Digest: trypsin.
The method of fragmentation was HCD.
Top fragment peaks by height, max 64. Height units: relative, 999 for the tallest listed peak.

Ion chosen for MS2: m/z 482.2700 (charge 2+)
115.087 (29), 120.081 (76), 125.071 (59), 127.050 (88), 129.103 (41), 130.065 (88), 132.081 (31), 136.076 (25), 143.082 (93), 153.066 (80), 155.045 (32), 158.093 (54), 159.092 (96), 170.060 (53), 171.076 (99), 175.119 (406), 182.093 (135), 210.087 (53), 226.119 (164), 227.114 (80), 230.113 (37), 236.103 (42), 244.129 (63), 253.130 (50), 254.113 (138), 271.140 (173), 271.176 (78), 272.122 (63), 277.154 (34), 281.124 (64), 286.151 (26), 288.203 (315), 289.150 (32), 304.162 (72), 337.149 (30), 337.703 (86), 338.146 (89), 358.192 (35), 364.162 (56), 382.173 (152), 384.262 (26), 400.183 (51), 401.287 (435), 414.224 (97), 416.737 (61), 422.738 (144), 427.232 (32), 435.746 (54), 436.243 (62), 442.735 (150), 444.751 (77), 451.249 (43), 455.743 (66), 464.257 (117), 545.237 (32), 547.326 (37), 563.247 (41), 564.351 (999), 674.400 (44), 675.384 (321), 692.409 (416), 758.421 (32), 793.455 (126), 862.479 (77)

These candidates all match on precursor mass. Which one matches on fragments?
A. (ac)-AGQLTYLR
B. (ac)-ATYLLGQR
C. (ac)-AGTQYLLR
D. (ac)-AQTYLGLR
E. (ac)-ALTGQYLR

Option: C; peptide: (ac)-AGTQYLLR.

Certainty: 99%
Fragment annotation: [(564.35, "y4+"), (401.29, "y3+"), (692.41, "y5+"), (175.12, "y1+"), (675.38, "y5-NH3+"), (288.20, "y2+"), (382.17, "b4-H2O+"), (254.11, "b3-H2O+"), (793.46, "y6+"), (171.08, "b2+"), (143.08, "a2+"), (153.07, "b2-H2O+"), (271.18, "y2-NH3+"), (244.13, "a3+"), (272.12, "b3+"), (416.74, "y7-H2O++"), (158.09, "y1-NH3+"), (400.18, "b4+"), (563.25, "b5+"), (230.11, "internal TQ"), (547.33, "y4-NH3+"), (277.15, "internal YL"), (545.24, "b5-H2O+"), (384.26, "y3-NH3+"), (136.08, "immonium Y")]